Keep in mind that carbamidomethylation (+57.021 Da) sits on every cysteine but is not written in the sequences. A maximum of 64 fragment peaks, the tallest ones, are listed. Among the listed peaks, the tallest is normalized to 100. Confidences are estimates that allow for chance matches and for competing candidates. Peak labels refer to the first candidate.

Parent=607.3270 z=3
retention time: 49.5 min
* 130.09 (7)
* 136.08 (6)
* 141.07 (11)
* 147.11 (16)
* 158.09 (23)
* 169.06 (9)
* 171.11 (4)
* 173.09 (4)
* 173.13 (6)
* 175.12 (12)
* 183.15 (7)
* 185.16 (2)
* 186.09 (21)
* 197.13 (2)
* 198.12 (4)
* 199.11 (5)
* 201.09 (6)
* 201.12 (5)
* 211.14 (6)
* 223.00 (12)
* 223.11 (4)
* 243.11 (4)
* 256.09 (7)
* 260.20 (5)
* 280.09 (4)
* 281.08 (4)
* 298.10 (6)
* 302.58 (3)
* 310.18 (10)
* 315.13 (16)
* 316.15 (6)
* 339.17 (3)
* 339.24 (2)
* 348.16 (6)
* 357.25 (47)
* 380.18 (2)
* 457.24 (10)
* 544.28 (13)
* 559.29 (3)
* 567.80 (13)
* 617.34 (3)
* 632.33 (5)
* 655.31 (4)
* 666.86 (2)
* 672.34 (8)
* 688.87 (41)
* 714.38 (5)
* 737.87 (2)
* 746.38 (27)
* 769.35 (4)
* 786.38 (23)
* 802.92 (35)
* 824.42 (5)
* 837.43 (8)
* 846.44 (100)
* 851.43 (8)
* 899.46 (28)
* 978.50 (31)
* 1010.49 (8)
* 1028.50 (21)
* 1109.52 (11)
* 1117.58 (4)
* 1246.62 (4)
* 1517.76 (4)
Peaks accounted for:
* 175.12 = y(1) +R
* 617.34 = y(5)
* 978.50 = y(8) +PTY
* 567.80 = y(9)++ +R
* 632.33 = y(10)++ +E
* 688.87 = y(11)++ +I
* 746.38 = y(12)++ +D
* 802.92 = y(13)++ +L
* 846.44 = y(14)++ +S
* 158.09 = y(1)-NH3
* 1117.58 = y(9)-NH3
* 559.29 = y(9)-NH3++
* 1246.62 = y(10)-NH3
* 737.87 = y(12)-NH3++
* 837.43 = y(14)-H2O++
* 198.12 = b(2)-H2O
* 199.11 = b(2)-NH3
* 173.13 = internal-SL-CO
* 201.12 = internal-SL
* 316.15 = internal-SLD
* 136.08 = Y immonium
Proposed peptide: KSLDIERPTYTNLNR
Certainty: firm, 99%
PTMs: none
Calculated mass: 1818.9588 Da
Precursor mass error: +0.2 ppm
Share of listed intensity explained: 47%
Source protein: Tubulin alpha chain (KK1_008631, A0A151TQY7)
Residues: 215-229
Organism: Cajanus cajan
Precursor neutral mass: 1818.959 Da

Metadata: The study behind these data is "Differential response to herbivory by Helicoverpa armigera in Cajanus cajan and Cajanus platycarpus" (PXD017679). Sample from Cajanus cajan. Sample details: material: leaf. Protease for the digest: trypsin. Mass spectrometer: Q Exactive HF.